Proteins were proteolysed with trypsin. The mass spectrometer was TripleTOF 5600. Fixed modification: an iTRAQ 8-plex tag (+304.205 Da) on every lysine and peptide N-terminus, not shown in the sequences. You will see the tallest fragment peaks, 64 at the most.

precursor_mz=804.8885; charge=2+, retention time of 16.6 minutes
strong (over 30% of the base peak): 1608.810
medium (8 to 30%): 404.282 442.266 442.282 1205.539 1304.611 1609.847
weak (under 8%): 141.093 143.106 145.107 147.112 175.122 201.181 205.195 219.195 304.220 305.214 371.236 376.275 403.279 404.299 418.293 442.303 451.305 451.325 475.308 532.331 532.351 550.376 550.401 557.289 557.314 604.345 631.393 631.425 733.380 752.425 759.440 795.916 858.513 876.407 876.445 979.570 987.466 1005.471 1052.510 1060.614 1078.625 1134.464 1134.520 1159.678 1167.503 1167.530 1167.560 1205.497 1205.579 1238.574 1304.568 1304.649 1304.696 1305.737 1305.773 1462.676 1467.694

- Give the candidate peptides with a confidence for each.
  1. VAEEGFDDAPVR (99%)

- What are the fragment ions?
  y1 (175.122); cleaved tag (305.214); y3 (371.236); b1 (404.282); y4 (442.282); y5 (557.314); precursor-H2O²⁺ (795.916); y8 (876.407); y9-H2O (987.466); y9 (1005.471); b7 (1052.510); y10 (1134.520); b8 (1167.560); y11 (1205.539); b9 (1238.574)

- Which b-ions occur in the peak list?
  b1, b7, b8 and b9.

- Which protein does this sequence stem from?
  Transmembrane protein (Ahy_A03g010258, A0A445DLS6), residues 93 to 104.